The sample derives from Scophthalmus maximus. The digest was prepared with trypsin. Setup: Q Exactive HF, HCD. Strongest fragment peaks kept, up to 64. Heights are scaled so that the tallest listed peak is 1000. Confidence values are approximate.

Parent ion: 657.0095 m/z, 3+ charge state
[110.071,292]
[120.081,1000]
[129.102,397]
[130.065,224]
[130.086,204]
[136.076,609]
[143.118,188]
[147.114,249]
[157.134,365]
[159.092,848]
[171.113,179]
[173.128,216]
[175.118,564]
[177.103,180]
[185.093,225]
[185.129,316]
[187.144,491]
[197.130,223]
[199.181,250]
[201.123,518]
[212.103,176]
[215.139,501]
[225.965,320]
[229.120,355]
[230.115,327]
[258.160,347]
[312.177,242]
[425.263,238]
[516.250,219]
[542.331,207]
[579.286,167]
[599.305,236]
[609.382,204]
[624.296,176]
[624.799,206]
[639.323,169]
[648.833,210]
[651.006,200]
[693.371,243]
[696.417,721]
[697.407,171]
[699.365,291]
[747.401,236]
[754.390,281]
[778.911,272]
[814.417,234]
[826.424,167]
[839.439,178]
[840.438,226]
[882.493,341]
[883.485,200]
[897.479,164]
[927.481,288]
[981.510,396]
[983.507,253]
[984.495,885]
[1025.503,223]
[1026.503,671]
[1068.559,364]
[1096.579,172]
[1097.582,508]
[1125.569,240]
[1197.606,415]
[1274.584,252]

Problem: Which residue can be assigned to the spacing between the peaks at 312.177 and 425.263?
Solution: It works out to 113.086, which fits leucine or isoleucine (L/I) (residue mass 113.084).

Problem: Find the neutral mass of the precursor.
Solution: M = (m/z − 1.00728) × 3 = 1968.007 Da.

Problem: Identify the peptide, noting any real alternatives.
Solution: QTITQTVEGEWSALLHR (prob. 0.99)

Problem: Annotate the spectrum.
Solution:
mz,ion
110.071,Imm-H
159.092,Imm-W
175.118,y_1
212.103,b_2-H2O
230.115,b_2
312.177,y_2
425.263,y_3
599.305,y_10²⁺
609.382,y_5
648.833,y_11²⁺
651.006,precursor-H2O³⁺
696.417,y_6
699.365,y_12²⁺
754.390,y_13-H2O²⁺
882.493,y_7
1068.559,y_9
1197.606,y_10

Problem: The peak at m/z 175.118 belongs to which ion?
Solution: m/z 175.118 is assigned as y_1, that is, the last residue (R), charge 1+.

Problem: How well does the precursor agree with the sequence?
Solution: Theoretical m/z = 657.0094, thus error = +0.1 ppm.